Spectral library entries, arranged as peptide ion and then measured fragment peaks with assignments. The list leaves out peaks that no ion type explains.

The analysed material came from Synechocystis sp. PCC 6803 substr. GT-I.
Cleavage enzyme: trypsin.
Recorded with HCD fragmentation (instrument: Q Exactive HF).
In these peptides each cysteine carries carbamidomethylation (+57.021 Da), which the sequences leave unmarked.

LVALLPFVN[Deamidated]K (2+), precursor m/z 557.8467
86.097, 76 = imm. L/I
120.081, 4 = imm. F
129.103, 2 = y1-H2O
143.118, 2 = internal VA-CO
147.113, 3 = y1
157.134, 5 = internal AL-CO
171.113, 3 = internal VA
183.149, 2 = internal LP-CO
185.129, 9 = internal AL
185.165, 100 = a2
199.181, 3 = internal LL-CO
211.144, 2 = internal LP
213.160, 48 = b2
217.134, 3 = internal PF-CO
227.175, 3 = internal LL
244.129, 2 = y2-H2O
245.128, 12 = internal PF
262.140, 15 = y2
284.197, 30 = b3
298.212, 7 = internal ALL
343.198, 2 = y3-H2O
344.197, 12 = internal PFV
358.213, 3 = internal LPF
359.711, 1 = y6^2
361.208, 13 = y3
369.286, 6 = a4
395.266, 1 = internal ALLP
397.281, 7 = b4
457.281, 4 = internal LPFV
459.224, 8 = internal PFVN[Deamidated]
508.277, 4 = y4
605.329, 62 = y5
718.413, 16 = y6
831.499, 7 = y7
902.535, 34 = y8
1001.603, 2 = y9
Match confidence: 0.98

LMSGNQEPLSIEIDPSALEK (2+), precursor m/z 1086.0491
217.138, 5 = a2
243.109, 4 = internal NQ
245.132, 5 = b2
258.108, 7 = internal QE
258.145, 4 = y2-H2O
259.104, 4 = internal SGN
276.155, 5 = y2
372.151, 3 = internal NQE
387.163, 8 = internal SGNQ
389.239, 5 = y3
460.276, 4 = y4
486.200, 5 = b5-NH3
498.256, 5 = internal PSALE
503.228, 6 = b5
540.303, 4 = internal PLSIE
613.280, 6 = b6-H2O
614.257, 9 = b6-NH3
631.284, 8 = b6
644.362, 88 = y6
653.387, 3 = internal PLSIEI
706.389, 4 = y13^2
706.889, 4 = y13^2 isotope
742.318, 6 = b7-H2O
743.303, 13 = b7-NH3
759.387, 20 = y7
760.328, 17 = b7
872.472, 10 = y8
970.463, 3 = b9
983.500, 4 = y9-H2O
1001.515, 28 = y9
1077.538, 3 = p-NH3^2
1114.601, 15 = y10
1152.571, 3 = b11-H2O
1201.631, 22 = y11
1314.715, 4 = y12
1393.758, 5 = y13-H2O
1411.769, 100 = y13
1522.794, 4 = y14-H2O
1540.815, 16 = y14
1651.839, 4 = y15-NH3
Match confidence: 0.99

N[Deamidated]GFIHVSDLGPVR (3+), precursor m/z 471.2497
110.072, 25 = imm. H
120.081, 46 = imm. F
127.087, 5 = internal GP-CO
145.061, 25 = a2
155.082, 5 = internal GP
173.056, 17 = b2
175.119, 25 = y1
186.124, 29 = y3^2
209.140, 7 = internal HV-CO
214.635, 12 = y4^2
237.135, 10 = internal HV
251.151, 12 = internal IH
274.187, 16 = y2
285.638, 5 = b5^2
292.130, 4 = a3
320.124, 5 = b3
350.218, 5 = internal IHV
354.214, 4 = y3-NH3
371.240, 48 = y3
398.219, 10 = internal FIH
411.236, 8 = y4-NH3
428.262, 100 = y4
436.201, 4 = b8^2
439.194, 17 = internal HVSD
455.241, 6 = internal GFIH
481.264, 3 = y9-H2O^2
490.270, 29 = y9^2
541.346, 31 = y5
542.271, 3 = a5
546.811, 6 = y10^2
570.267, 15 = b5
620.346, 3 = y11^2
648.857, 15 = y12^2
651.324, 6 = b6-H2O
656.373, 12 = y6
669.336, 9 = b6
738.359, 4 = b7-H2O
743.405, 32 = y7
756.368, 12 = b7
842.473, 26 = y8
853.383, 14 = b8-H2O
871.395, 26 = b8
979.535, 8 = y9
Match confidence: 0.99